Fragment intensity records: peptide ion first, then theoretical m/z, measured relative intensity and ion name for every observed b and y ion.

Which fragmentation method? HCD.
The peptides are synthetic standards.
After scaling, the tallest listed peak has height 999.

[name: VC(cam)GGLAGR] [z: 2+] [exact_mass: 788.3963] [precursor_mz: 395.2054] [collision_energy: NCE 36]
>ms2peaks
175.119 = 452 y1
232.140 = 81 y2
260.106 = 21 b2
303.178 = 203 y3
416.262 = 68 y4
473.283 = 161 y5
530.305 = 999 y6
690.335 = 397 y7

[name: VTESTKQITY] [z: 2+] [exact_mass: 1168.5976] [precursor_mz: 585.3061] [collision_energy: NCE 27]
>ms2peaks
182.081 = 836 y1
201.123 = 657 b2
283.129 = 999 y2
330.166 = 42 b3
387.703 = 63 b7^2
396.213 = 21 y3
417.198 = 41 b4
444.245 = 39 b8^2
485.248 = 21 y8^2
494.769 = 316 b9^2
518.246 = 41 b5
524.271 = 47 y4
535.772 = 62 y9^2
646.341 = 80 b6
652.366 = 113 y5
753.414 = 118 y6
774.399 = 287 b7
840.446 = 316 y7
887.483 = 421 b8
969.489 = 442 y8
988.531 = 193 b9
1070.536 = 164 y9

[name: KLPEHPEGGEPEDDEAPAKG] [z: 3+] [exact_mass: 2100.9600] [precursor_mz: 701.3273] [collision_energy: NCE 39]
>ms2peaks
204.134 = 706 y2
242.186 = 181 b2
275.171 = 179 y3
303.174 = 18 b5^2
372.224 = 999 y4
416.222 = 17 b7^2
443.261 = 256 y5
466.204 = 14 y9^2
468.282 = 29 b4
473.243 = 18 b9^2
514.730 = 66 y10^2
537.764 = 45 b10^2
572.304 = 68 y6
579.251 = 41 y11^2
586.291 = 9 b11^2
605.341 = 176 b5
687.331 = 86 y7
749.321 = 23 y15^2
765.839 = 16 b14^2
802.358 = 80 y8
831.436 = 15 b7
888.457 = 11 b8
930.898 = 23 y18^2
931.400 = 87 y9
945.479 = 25 b9
1028.453 = 152 y10
1074.521 = 98 b10
1157.496 = 10 y11
1271.539 = 41 y13
1400.581 = 15 y14
1497.634 = 9 y15

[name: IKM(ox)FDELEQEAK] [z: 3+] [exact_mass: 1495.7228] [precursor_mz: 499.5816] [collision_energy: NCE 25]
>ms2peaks
147.113 = 85 y1
218.150 = 173 y2
238.129 = 11 y4^2
242.186 = 41 b2
302.650 = 35 y5^2
326.162 = 160 b5^2
347.193 = 67 y3
359.193 = 142 y6^2
389.222 = 27 b3
390.683 = 175 b6^2
447.225 = 100 b7^2
475.251 = 386 y4
511.747 = 33 b8^2
536.290 = 41 b4
575.776 = 11 b9^2
604.294 = 999 y5
628.279 = 39 y10^2
640.297 = 30 b10^2
651.317 = 133 b5
692.327 = 352 y11^2
717.378 = 360 y6
780.360 = 491 b6
846.420 = 102 y7
893.444 = 98 b7
961.447 = 14 y8
1022.486 = 26 b8